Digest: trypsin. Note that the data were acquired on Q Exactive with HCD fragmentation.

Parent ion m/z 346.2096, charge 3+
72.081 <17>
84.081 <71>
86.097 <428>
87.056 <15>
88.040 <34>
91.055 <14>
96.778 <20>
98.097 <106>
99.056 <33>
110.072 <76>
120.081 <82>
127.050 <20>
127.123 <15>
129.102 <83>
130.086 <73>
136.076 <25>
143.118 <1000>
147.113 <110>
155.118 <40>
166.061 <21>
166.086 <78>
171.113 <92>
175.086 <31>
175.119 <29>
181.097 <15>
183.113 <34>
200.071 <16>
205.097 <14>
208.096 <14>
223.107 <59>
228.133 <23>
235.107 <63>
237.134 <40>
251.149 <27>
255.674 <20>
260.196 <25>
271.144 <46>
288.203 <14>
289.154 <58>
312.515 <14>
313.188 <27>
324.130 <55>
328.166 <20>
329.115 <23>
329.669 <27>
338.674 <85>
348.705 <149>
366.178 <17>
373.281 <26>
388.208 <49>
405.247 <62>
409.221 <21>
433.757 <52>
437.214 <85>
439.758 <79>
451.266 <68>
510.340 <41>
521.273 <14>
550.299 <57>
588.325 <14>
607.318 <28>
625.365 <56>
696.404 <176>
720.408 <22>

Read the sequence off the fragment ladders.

The precursor, m/z 346.2096 with charge state 3+, has neutral mass 1035.607 Da.

Here is the y series, read from the C-terminus and starting from water plus a proton (19.018):
y1 147.113: +128.095 = K
y2 260.196: +113.083 = L/I
y3 373.281: +113.085 = L/I
y4 510.340: +137.059 = H
y5 625.365: +115.025 = D
y6 696.404: +71.039 = A
The last y ion falls 340.21 short of MH+, which corresponds to a gap (residues unknown)

Starting from a proton (1.007), the b series reads from the N-terminus:
b1 171.113: +170.106 = L/I with the terminal +57.02
b2 228.133: +57.020 = G

Between the cleavages of b 228.133 and y 696.404, by the precursor mass: 113.08 = L/I

Matched to [+57.0215]-LGLADHLIK, 1035.608 Da calc. The steps do not tell L from I, so the letters chosen there are not shown by the ladders.

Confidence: fairly high
Assignments: {"K-NH3 immonium": 84.081, "L/I immonium": 86.097, "D immonium": 88.040, "H immonium": 110.072, "y1-H2O": 129.102, "y1-NH3": 130.086, "a1": 143.118, "y1": 147.113, "b1": 171.113, "b2": 228.133, "internal HL": 251.149, "y4^2+": 255.674, "y2": 260.196, "y5^2+": 313.188, "internal ADH": 324.130, "y6^2+": 348.705, "internal DHL": 366.178, "y3": 373.281, "y7^2+": 405.247, "y8^2+": 433.757, "internal LADH": 437.214, "y4": 510.340, "y5": 625.365, "y6": 696.404}